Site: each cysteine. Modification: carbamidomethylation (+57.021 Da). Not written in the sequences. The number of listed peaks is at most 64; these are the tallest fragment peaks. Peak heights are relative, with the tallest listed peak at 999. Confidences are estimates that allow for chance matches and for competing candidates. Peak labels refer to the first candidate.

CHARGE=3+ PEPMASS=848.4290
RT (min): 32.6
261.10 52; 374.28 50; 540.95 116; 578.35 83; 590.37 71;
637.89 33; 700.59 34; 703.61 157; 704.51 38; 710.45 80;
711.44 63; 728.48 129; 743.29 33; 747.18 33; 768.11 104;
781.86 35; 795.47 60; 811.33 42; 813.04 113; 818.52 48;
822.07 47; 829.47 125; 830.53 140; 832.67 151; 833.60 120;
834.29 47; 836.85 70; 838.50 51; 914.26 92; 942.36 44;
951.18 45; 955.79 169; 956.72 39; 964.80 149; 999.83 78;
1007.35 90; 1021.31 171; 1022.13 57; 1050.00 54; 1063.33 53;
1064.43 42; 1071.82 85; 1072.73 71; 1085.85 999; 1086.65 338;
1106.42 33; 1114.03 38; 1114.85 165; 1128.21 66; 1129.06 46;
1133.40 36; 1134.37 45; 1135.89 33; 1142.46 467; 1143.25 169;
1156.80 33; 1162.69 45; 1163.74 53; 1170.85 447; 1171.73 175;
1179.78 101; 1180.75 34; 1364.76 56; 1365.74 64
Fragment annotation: none made
Putative IDs: no peptide assigned
Neutral mass: 2542.265 Da

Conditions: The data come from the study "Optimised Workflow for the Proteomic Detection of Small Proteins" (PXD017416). The biological material was derived from Bacillus subtilis subsp. subtilis str. 168. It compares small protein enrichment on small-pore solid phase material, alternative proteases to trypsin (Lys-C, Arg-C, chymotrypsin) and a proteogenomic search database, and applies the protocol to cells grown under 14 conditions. Conditions of this sample: strain: 168 trp+; material: cells (intracellular proteins); extract: Lys-C digest; method: LTQ Orbitrap Elite, CID. Cleavage enzyme: trypsin. The experiment used CID for fragmentation. Fragment tolerance: 0.5 m/z.